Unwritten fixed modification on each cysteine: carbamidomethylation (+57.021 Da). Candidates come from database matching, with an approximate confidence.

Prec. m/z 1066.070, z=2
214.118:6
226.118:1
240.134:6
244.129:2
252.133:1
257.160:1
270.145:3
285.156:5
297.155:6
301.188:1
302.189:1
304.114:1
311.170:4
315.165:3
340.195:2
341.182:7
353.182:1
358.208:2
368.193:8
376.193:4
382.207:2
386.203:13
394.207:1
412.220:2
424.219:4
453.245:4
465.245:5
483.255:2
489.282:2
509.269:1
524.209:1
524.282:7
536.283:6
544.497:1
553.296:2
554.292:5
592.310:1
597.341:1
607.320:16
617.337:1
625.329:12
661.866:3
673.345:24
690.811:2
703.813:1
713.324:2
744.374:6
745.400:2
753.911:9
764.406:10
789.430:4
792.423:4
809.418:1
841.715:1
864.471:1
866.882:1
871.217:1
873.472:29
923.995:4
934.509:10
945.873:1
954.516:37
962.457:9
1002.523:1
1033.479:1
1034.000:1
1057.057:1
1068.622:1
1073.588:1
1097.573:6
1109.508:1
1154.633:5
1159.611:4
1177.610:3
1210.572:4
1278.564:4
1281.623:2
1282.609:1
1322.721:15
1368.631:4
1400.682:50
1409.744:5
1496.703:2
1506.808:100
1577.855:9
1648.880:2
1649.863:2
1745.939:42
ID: AAAATPAAPSPASLPLAPGCALR, 0.99
Mods: only the fixed ones; Matched intensity: 71%; Bonds covered: 12 of 22; Organism: Homo sapiens
Labelled peaks:
| m/z | ion |
|---|---|
| 673.345 | y6 |
| 744.374 | y7 |
| 954.516 | y9 |
| 1154.633 | y11 |
| 1322.721 | y13 |
| 661.866 | y13(2+) |
| 1409.744 | y14 |
| 1506.808 | y15 |
| 753.911 | y15(2+) |
| 1577.855 | y16 |
| 789.430 | y16(2+) |
| 1648.880 | y17 |
| 1745.939 | y18 |
| 873.472 | y18(2+) |
| 923.995 | y19(2+) |
| 214.118 | b3 |
| 285.156 | b4 |
| 386.203 | b5 |
| 483.255 | b6 |
| 554.292 | b7 |
| 625.329 | b8 |
| 809.418 | b10 |
| 1177.610 | b14 |
| 745.400 | y15-NH3(2+) |
| 864.471 | y18-H2O(2+) |
| 368.193 | b5-H2O |
| 465.245 | b6-H2O |
| 536.283 | b7-H2O |
| 607.320 | b8-H2O |
| 1159.611 | b14-H2O |
| 257.160 | a4 |
| 358.208 | a5 |
| 1057.057 | parent-H2O(2+) |
| 226.118 | int(APG) |
| 240.134 | int(PAA) |
| 244.129 | int(AAT) |
| 252.133 | int(ATP-H2O) |
| 270.145 | int(ATP) |
| 315.165 | int(AAAT) |
| 341.182 | int(AATP) |
| 353.182 | int(APSP) |
| 424.219 | int(PAAPS) |
| 553.296 | int(PSPASL) |

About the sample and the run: The sample derives from Homo sapiens. Sample details: material: exosomes (extracellular vesicles) from AML blasts; clinical group: acute myeloid leukemia; method: LC-MS/MS, Q Exactive. Fragmented by HCD.